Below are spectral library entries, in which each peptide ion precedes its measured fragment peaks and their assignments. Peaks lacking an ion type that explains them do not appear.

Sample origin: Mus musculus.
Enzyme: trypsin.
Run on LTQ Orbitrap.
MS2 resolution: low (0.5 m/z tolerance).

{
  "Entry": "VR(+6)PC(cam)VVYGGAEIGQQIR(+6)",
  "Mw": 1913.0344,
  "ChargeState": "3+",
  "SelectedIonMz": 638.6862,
  "data": {"294.19": [10, "y2"],"405.24": [8, "y3-NH3"],"422.35": [20, "y3"],"550.45": [15, "y4"],"597.65": [33, "b11 2+"],"607.30": [51, "y5"],"608.35": [16, "y5 isotope"],"654.18": [51, "b12 2+"],"682.74": [17, "b13 2+"],"720.49": [11, "y6"],"810.75": [28, "b15 2+"],"867.22": [100, "b16 2+"]}
}
P(correct): 0.99

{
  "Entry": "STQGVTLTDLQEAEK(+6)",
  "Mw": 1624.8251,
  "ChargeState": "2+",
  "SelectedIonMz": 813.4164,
  "data": {"353.14": [7, "y3"],"455.43": [14, "b5-H2O"],"473.19": [20, "b5"],"482.33": [12, "y4"],"574.36": [8, "b6"],"610.54": [12, "y5"],"669.36": [18, "b7-H2O"],"687.41": [11, "b7"],"719.81": [35, "y13 2+"],"723.53": [13, "y6"],"788.57": [16, "b8"],"789.47": [9, "b8 isotope"],"804.66": [71, "prec-H2O 2+"],"838.46": [53, "y7"],"903.55": [7, "b9"],"939.65": [82, "y8"],"940.58": [40, "y8 isotope"],"998.58": [9, "b10-H2O"],"999.58": [11, "b10-NH3"],"1016.56": [6, "b10"],"1052.56": [45, "y9"],"1053.61": [28, "y9 isotope"],"1135.67": [9, "y10-H2O"],"1144.65": [8, "b11"],"1153.66": [100, "y10"],"1309.79": [17, "y12"],"1455.85": [8, "b14-H2O"],"1456.69": [8, "b14-NH3"],"1473.59": [8, "b14"]}
}
P(correct): 0.99

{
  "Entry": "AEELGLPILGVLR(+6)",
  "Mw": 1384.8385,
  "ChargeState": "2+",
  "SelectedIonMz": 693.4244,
  "data": {"443.26": [16, "b4"],"613.27": [31, "b6"],"676.50": [23, "y6"],"677.32": [12, "y6 isotope"],"684.04": [40, "prec-H2O 2+"],"773.62": [100, "y7"],"943.87": [38, "y9"],"1056.63": [10, "y10"]}
}
P(correct): 0.99

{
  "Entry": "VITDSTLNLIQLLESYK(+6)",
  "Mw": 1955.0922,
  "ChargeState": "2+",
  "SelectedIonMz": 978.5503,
  "data": {"403.35": [25, "y3"],"514.28": [27, "y4-H2O"],"532.28": [85, "y4"],"645.46": [41, "y5"],"730.38": [20, "b7"],"758.47": [23, "y6"],"868.43": [11, "y7-H2O"],"869.45": [13, "y7-NH3"],"872.80": [27, "y15 2+"],"886.46": [100, "y7"],"887.51": [20, "y7 isotope"],"939.61": [16, "b9-H2O"],"957.45": [58, "b9"],"969.57": [11, "prec-H2O 2+"],"999.58": [46, "y8"],"1000.59": [11, "y8 isotope"],"1052.62": [15, "b10-H2O"],"1070.40": [37, "b10"],"1071.44": [15, "b10 isotope"],"1112.68": [26, "y9"],"1198.81": [12, "b11"],"1226.81": [55, "y10"],"1227.71": [24, "y10 isotope"],"1311.71": [37, "b12"],"1312.77": [15, "b12 isotope"],"1339.66": [23, "y11"],"1424.72": [64, "b13"],"1425.66": [44, "b13 isotope"],"1441.01": [21, "y12"],"1536.00": [12, "b14-H2O"],"1536.94": [14, "b14-NH3"],"1553.80": [51, "b14"],"1554.76": [18, "b14 isotope"]}
}
P(correct): 0.99